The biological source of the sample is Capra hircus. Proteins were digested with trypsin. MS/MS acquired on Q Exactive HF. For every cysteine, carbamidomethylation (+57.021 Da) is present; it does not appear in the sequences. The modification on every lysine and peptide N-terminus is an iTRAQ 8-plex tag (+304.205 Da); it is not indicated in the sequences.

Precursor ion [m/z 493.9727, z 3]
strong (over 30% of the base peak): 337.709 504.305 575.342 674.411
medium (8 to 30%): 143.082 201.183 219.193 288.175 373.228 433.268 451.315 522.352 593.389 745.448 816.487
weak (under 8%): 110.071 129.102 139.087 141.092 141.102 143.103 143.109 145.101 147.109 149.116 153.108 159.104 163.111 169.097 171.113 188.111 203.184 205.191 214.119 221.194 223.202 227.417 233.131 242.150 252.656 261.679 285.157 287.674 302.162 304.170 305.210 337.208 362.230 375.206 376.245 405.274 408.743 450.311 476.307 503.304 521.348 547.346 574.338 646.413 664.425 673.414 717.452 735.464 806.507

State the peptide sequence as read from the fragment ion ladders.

Given a precursor m/z of 493.9727 and a charge of 3+, the neutral mass equals 1478.896 Da.

The y ions, taken from the C-terminus, build up from water plus a proton (19.018):
y1 451.315: +432.297 = K(+304.21)
y2 522.352: +71.037 = A
y3 593.389: +71.037 = A
y4 664.425: +71.036 = A
y5 735.464: +71.039 = A
Mass difference, last y ion to MH+: 744.44 = unidentified residues

b fragments, read from the N-terminus, starting with one proton (1.007):
b1 362.230: +361.223 = G with the terminal +304.21
b2 433.268: +71.038 = A
b3 504.305: +71.037 = A
b4 575.342: +71.037 = A
b5 674.411: +99.069 = V
b6 745.448: +71.037 = A
b7 816.487: +71.039 = A

The match is the peptide GAAAVAAAAAK. Its calculated mass is 1478.903 Da.

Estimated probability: 99%
Peak annotations:
* 143.08 = int AA
* 171.11 = int AV
* 214.12 = int AAA
* 242.15 = int AAV
* 261.68 = y2 2+
* 305.21 = intact tag
* 362.23 = b1
* 405.27 = a2
* 433.27 = b2
* 451.32 = y1
* 476.31 = a3
* 504.31 = b3
* 522.35 = y2
* 547.35 = a4
* 575.34 = b4
* 593.39 = y3
* 646.41 = y4-H2O
* 664.43 = y4
* 674.41 = b5
* 717.45 = a6
* 735.46 = y5
* 745.45 = b6
* 816.49 = b7